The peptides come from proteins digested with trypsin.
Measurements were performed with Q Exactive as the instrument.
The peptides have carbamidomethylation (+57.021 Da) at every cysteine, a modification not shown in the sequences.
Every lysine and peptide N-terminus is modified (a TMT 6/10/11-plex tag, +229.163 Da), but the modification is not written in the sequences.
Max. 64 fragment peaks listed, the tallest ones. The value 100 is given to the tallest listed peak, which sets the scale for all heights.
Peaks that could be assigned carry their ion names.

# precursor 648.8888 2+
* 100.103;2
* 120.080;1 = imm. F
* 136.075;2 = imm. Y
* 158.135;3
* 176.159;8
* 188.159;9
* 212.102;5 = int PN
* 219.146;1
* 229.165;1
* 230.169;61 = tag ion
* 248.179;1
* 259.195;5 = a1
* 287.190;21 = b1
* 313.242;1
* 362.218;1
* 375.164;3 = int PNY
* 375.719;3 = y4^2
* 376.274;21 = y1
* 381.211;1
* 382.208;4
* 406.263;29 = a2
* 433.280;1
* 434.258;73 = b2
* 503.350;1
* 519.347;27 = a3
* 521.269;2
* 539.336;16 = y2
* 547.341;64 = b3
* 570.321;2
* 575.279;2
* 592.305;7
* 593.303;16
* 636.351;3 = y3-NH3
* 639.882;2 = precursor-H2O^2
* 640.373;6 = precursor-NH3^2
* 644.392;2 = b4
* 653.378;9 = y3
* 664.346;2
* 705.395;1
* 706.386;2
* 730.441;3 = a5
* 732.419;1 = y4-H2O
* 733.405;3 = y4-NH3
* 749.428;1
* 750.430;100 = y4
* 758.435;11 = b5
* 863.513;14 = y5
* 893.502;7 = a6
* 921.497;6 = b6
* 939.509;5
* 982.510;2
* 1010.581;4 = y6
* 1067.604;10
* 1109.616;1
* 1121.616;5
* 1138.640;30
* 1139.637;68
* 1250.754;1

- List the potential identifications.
  GFLPNYK
Assignment confidence: 99%
Alternatives: none close

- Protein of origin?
  Uncharacterized protein (NEMVEDRAFT_v1g11770, A7SBY8), residues 51 to 57.

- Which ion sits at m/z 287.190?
  m/z 287.190 is labelled b1, which refers to the first residue (G), charge 1+.

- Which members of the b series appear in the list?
  b1, b2, b3, b4, b5 and b6.